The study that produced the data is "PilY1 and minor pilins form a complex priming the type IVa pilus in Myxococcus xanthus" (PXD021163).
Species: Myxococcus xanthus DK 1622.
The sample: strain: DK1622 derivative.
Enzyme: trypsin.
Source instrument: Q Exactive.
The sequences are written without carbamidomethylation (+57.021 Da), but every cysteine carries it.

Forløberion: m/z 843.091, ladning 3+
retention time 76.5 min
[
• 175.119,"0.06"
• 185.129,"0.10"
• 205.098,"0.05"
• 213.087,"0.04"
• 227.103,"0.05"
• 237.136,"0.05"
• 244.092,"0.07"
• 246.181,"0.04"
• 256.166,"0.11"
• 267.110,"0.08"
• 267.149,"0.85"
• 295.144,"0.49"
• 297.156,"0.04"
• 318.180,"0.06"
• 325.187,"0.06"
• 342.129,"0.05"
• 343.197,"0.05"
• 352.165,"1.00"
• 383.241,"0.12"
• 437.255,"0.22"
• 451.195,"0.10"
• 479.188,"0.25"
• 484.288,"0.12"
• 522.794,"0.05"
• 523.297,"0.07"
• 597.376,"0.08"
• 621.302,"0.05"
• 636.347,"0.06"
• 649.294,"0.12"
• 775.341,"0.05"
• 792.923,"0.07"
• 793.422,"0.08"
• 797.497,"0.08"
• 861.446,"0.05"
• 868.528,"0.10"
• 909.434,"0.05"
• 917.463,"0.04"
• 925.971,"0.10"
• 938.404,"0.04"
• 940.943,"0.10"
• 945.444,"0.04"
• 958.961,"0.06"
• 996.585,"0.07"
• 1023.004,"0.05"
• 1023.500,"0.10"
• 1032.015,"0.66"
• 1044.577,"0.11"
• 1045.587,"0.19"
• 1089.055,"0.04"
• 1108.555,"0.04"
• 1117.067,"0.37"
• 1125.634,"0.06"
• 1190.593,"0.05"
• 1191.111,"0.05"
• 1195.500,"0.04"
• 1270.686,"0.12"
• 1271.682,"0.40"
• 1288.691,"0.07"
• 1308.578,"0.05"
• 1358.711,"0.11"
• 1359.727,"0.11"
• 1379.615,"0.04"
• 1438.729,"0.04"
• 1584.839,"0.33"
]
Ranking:
#1 FFGLPDEHPQAYEQASLLTHVK - 0.99
Molecular formula: C117H171N29O34 | Calculated mass: 2526.2543 Da | Backbone bonds with an ion: 16 of 21 | Protein: Dipeptidyl peptidase IV (dpp4, Q1DEY9) | Location: 670-691 | Precursor neutral mass: 2526.251 Da | Stretches of unproven order: P5-D6, P9-Q10, A15-L17, V21-K22
What each peak is: internal-FG = 205.098 | internal-PD = 213.087 | internal-HV = 237.136 | y2 = 246.181 | internal-EH = 267.110 | a2 = 267.149 | b2 = 295.144 | internal-PQA = 297.156 | internal-FGL = 318.180 | internal-PDE = 342.129 | b3 = 352.165 | y3 = 383.241 | internal-PDEH = 479.188 | y4 = 484.288 | y5 = 597.376 | y14^2 = 792.923 | y14^2 isotope = 793.422 | y15^2 = 861.446 | y8 = 868.528 | y16-NH3^2 = 917.463 | y16^2 = 925.971 | y9 = 996.585 | y18-H2O^2 = 1023.004 | y18-NH3^2 = 1023.500 | y18^2 = 1032.015 | y20-NH3^2 = 1108.555 | y20^2 = 1117.067 | y10 = 1125.634 | y21^2 = 1190.593 | y11-H2O = 1270.686 | y11 = 1288.691 | y12 = 1359.727 | y14 = 1584.839